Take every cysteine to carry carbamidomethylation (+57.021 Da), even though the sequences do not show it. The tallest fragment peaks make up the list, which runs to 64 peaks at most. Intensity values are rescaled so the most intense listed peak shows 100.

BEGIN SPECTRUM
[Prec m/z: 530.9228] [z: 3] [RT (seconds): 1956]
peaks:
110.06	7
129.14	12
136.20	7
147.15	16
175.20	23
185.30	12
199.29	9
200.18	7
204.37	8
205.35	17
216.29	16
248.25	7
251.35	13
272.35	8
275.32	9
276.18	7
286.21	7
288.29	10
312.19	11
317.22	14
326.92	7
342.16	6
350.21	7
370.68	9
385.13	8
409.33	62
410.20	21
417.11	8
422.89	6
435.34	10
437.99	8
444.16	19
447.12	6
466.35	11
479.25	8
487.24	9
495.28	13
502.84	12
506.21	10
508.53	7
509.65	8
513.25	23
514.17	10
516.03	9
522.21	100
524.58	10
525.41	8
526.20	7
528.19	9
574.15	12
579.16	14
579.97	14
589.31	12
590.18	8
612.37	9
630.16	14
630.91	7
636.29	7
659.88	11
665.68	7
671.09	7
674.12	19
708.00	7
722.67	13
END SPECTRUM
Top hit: LSAHYSEVPYGDPR
P(correct): 45%
Lower-ranked matches: HLVEENCEAVPHR as its M+1 isotope [25%]
More than one sequence is compatible with the scan.
Precursor neutral mass: 1589.747 Da
Annotation (top candidate): immonium H = 110.06 | immonium Y = 136.20 | y1 = 175.20 | b4^2+ = 205.35 | b4 = 409.33 | b4 13C = 410.20 | y4 or b8^2+ = 444.16 | y5-18 = 589.31

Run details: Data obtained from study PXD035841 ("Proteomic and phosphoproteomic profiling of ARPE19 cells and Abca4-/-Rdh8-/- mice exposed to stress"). Species in the dataset: Homo sapiens and Mus musculus. The study examines proteomic and phosphoproteomic changes caused by stress and modulated by phosphodiesterase inhibitors, using SILAC-labelled ARPE19 cells and retinas of light-sensitive Abca4/Rdh8 double-knockout mice. Mouse retinas were compared after bright-light stress versus unstressed controls, and after inhibitor versus vehicle treatment. The runs here are label-free retina proteome runs from one apparent group. Conditions of this sample: genotype: Abca4-/-Rdh8-/- double knockout; material: retina. The enzyme used for digestion was trypsin. Setup: Orbitrap Fusion Lumos, HCD. MS2 resolution: low (0.5 m/z tolerance).